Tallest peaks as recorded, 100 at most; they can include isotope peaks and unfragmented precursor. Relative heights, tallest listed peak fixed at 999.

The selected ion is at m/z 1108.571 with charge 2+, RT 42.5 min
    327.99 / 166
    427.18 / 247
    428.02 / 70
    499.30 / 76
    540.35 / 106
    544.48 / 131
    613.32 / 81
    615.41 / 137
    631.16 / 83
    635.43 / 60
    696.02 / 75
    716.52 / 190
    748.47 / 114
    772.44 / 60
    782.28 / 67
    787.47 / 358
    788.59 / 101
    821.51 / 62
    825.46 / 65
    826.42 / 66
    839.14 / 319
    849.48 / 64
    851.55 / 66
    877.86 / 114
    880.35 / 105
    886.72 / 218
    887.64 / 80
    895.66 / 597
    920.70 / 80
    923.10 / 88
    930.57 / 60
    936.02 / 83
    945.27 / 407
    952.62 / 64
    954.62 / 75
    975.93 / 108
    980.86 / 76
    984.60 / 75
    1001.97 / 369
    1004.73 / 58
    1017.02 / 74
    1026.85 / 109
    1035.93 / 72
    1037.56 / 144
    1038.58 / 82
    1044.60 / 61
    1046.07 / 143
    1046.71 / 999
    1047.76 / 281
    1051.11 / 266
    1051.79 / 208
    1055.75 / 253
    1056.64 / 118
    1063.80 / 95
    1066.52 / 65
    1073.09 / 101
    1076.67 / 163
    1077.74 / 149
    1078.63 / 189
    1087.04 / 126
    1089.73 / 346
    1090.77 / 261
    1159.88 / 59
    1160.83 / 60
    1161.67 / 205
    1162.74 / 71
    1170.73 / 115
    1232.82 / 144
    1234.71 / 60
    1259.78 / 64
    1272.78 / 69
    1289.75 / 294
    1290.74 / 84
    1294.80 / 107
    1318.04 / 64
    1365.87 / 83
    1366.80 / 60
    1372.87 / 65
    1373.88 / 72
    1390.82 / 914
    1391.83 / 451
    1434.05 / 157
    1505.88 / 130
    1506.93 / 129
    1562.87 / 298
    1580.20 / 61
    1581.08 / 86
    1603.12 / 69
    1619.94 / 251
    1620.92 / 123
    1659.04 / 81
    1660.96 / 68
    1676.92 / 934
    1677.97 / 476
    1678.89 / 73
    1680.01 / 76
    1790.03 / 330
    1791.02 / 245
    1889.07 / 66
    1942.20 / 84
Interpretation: DVIVIGGGDTGADC[Carbamidomethyl]VATALRQK
Probability correct: 99%
Other contenders: none in contention
Monoisotopic mass: 2215.1267 Da; Share of listed intensity explained: 67%; Bonds covered: 19 of 21; From protein: Glutamate synthase [NADPH] small chain (gltB, O34399); Protein's organism: Bacillus subtilis; Order not fixed by the main ion series: L19-R20, Q21-K22
Peaks accounted for:
mz,ion
1046.71,y9+
1676.92,y17+
1390.82,y13+
895.66,y18++
1677.97,y17+ isotope
1391.83,y13+ isotope
945.27,y19++
1001.97,y20++
787.47,y7+
1790.03,y18+
839.14,y17++
1562.87,y15+
1289.75,y12+
1047.76,y9+ isotope
1051.11,y21++
1055.75,b12+
1619.94,y16+
1791.02,y18+ isotope
886.72,y8+
1161.67,y10+
716.52,y6+
1232.82,y11+
1037.56,b12-H2O+
615.41,y5+
544.48,y4+
1505.88,y14+
1506.93,y14+ isotope
1620.92,y16+ isotope
1056.64,b12+ isotope
1170.73,b13+
540.35,b5+
788.59,y7+ isotope
1942.20,b20+
1290.74,y12+ isotope
1038.58,b12-H2O+ isotope
887.64,y8+ isotope
696.02,y13++
984.60,b11+
1373.88,y13-NH3+
1162.74,y10+ isotope
1272.78,y12-NH3+
782.28,y15++
1889.07,y19+
826.42,b9+
1372.87,y13-H2O+

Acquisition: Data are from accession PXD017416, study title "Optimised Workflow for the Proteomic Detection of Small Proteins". The sample comes from Bacillus subtilis subsp. subtilis str. 168. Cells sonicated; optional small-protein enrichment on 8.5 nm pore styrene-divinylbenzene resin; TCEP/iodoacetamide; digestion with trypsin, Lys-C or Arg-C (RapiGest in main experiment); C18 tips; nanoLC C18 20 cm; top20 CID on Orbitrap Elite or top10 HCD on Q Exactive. For digestion, trypsin was used. Fragment ions were generated by CID. Expect fragment mass errors of up to 0.5 m/z.